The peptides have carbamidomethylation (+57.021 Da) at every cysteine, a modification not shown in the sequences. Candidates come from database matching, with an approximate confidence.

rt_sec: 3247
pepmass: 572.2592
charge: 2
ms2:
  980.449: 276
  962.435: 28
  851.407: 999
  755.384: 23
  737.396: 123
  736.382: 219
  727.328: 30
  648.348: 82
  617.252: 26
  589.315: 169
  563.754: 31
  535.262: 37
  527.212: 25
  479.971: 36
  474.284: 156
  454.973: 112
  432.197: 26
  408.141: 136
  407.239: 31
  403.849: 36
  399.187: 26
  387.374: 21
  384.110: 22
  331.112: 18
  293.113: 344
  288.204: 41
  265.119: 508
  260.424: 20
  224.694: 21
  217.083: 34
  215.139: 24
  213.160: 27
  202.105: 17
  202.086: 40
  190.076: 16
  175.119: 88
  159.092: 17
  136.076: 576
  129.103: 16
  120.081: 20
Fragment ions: y1 +R (175.119) | y2 +L (288.204) | y3 +W (474.284) | y4 +D (589.315) | y5 +F (736.382) | y6 +D (851.407) | y7 +Q(deam) (980.449) | b2 +YQ(deam) (293.113) | b3 +D (408.141) | y7-H2O (962.435) | a2 (265.119) | imm F (120.081) | imm Y (136.076) | imm W (159.092)
What it could be: {"YQ(deam)DFDWLR": "high"}
Modified residues: deamidation on Q2
Formula: C54H70N12O16
Calculated mass: 1142.5033 Da
Backbone bonds with an ion: 7 of 7
From protein: Sorting nexin-30 (SNX30, Q5VWJ9)
Residues: 133-140
Protein's organism: Homo sapiens
Precursor neutral mass: 1142.504 Da

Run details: The analysed material came from Homo sapiens. Proteolytic enzyme: trypsin. Method used for fragmentation: HCD.